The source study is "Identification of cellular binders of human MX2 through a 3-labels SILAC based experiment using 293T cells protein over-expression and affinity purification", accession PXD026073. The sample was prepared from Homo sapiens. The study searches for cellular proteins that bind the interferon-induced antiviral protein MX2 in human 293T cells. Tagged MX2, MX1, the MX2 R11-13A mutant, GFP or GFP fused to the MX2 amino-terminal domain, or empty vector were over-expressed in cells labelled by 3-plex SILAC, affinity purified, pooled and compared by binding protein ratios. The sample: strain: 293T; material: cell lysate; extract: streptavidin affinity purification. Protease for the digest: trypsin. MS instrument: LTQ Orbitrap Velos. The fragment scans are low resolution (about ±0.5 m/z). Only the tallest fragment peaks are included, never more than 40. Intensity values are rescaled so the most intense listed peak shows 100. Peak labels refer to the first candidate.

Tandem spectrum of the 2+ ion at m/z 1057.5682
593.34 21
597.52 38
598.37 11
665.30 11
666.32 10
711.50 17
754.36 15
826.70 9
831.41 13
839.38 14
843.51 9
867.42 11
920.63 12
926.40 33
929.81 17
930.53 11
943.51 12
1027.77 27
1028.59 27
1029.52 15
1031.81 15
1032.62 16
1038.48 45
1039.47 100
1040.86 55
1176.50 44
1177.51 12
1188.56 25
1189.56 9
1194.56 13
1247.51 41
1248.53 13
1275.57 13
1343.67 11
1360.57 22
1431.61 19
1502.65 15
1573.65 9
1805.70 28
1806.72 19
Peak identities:
839.38  y8
926.40  y9 +S
1039.47  y10 +I
1176.50  y11 +H
1247.51  y12 +A
1360.57  y13 +L
1431.61  y14 +A
1502.65  y15 +A
1573.65  y16 +A
754.36  b9
867.42  b10 +L
1188.56  b13 +AHI
1275.57  b14 +S
1805.70  b20
1343.67  y13-NH3
665.30  b8-H2O
1177.51  y11 iso1
1189.56  b13 iso1
1248.53  y12 iso1
1806.72  b20 iso1
Rank 1: GAVEALAAALAHISGATSVDQR[+6.0201]
Posterior probability: 99%
Modified residues: a heavy SILAC label on R22 | Chemical formula: C83[13C]6H150N28O31 | Error: -0.2 ppm | Intensity explained: 54% | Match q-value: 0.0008 | Protein match: Nucleolar RNA helicase 2 (DDX21, Q9NR30) | Species: Homo sapiens | Precursor neutral mass: 2113.122 Da | Order not shown by the fragments: G1-L6, G15-D20, Q21-R22